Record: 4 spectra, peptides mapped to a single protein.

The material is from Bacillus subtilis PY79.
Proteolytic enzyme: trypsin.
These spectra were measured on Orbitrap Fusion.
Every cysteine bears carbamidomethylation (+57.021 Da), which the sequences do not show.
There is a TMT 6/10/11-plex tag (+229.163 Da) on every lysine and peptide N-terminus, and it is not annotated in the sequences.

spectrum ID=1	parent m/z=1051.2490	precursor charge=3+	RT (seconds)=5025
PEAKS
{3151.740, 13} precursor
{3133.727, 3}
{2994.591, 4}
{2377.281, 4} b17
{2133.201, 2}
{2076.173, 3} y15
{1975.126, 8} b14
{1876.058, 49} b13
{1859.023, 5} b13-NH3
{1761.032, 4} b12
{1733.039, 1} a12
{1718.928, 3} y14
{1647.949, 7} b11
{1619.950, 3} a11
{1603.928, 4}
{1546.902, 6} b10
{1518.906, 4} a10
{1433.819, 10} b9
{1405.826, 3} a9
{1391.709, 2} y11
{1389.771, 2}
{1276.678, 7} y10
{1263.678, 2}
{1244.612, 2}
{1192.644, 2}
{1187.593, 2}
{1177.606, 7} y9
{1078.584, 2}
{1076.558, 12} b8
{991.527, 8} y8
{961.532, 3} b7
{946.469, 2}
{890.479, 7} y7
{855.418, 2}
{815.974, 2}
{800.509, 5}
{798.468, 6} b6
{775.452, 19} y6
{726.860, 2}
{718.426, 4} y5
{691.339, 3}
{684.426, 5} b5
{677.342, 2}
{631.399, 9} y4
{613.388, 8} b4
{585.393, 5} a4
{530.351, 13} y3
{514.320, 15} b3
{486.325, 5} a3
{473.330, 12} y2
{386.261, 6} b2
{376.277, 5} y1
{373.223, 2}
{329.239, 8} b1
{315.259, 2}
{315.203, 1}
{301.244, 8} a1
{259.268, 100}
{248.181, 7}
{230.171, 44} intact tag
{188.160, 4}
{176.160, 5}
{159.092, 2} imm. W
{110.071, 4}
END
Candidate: VGQVANYDKLTLDVWTDGSTGPK
Conf.: very high, 99%

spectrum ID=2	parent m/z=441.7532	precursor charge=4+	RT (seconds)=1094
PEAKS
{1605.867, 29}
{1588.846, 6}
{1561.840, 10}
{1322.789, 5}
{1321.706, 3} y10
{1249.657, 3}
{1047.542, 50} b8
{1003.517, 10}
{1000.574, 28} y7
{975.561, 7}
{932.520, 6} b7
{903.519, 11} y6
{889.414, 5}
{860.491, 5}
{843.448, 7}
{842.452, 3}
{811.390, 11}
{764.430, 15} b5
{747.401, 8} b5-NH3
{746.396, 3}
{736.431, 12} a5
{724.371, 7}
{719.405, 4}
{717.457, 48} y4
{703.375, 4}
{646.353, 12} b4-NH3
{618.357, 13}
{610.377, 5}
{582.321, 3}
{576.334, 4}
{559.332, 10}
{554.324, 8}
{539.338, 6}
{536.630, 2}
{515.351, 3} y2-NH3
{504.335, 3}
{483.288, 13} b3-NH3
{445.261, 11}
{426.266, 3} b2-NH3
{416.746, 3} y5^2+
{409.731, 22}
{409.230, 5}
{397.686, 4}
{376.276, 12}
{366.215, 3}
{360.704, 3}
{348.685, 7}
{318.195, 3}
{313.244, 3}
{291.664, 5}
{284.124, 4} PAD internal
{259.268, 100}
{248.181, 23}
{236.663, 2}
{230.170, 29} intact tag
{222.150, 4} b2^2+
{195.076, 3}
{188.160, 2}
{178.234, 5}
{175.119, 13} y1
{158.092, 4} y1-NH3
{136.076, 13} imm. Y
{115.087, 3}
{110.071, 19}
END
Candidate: GRGYTPADANKR
Conf.: very high, 99%

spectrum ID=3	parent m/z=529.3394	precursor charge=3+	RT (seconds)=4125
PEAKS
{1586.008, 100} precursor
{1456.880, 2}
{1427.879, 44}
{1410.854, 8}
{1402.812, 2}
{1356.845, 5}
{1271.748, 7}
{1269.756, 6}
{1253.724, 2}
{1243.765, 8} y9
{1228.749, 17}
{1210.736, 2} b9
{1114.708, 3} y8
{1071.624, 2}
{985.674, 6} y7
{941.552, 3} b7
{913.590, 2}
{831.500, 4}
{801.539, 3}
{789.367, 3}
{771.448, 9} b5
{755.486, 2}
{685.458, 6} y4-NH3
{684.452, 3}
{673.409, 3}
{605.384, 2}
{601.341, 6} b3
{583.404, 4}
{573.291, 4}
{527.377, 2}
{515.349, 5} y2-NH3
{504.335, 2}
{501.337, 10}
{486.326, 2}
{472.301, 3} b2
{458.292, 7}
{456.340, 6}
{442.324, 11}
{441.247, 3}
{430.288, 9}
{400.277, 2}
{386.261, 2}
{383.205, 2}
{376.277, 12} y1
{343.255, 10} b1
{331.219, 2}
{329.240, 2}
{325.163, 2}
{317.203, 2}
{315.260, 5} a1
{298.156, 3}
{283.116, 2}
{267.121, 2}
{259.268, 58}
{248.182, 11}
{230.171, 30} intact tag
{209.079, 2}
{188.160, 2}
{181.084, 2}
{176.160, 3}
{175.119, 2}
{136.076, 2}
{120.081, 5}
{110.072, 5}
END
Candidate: LEELGLGLRK
Conf.: very high, 99%

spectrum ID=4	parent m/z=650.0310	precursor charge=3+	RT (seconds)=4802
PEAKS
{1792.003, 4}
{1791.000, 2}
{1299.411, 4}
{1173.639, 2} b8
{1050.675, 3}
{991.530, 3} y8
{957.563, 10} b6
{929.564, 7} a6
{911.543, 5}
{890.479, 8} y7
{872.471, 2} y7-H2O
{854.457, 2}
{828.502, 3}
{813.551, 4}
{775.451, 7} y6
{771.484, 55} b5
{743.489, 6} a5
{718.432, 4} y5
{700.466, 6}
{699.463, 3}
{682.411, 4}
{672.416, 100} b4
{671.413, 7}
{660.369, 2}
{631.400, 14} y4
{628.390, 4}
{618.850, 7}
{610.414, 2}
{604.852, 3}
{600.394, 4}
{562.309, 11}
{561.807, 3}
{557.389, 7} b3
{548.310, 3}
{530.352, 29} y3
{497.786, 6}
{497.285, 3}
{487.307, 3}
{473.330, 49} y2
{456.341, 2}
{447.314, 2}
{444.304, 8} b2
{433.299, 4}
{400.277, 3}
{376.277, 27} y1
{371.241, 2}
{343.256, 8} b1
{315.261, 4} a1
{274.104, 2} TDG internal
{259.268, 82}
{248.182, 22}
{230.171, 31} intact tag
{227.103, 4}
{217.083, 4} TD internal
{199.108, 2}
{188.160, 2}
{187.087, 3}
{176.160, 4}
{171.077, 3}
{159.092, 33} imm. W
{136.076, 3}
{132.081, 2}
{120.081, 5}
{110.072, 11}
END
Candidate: LTLDVWTDGSTGPK
Conf.: very high, 99%

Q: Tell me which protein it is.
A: DNA-directed RNA polymerase subunit alpha (rpoA, P20429).

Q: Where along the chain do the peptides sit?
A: GRGYTPADANKR (145-156), VGQVANYDKLTLDVWTDGSTGPK (185-207), LTLDVWTDGSTGPK (194-207), LEELGLGLRK (303-312).

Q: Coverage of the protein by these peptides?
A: The covered part amounts to 45 of 314 residues (14%).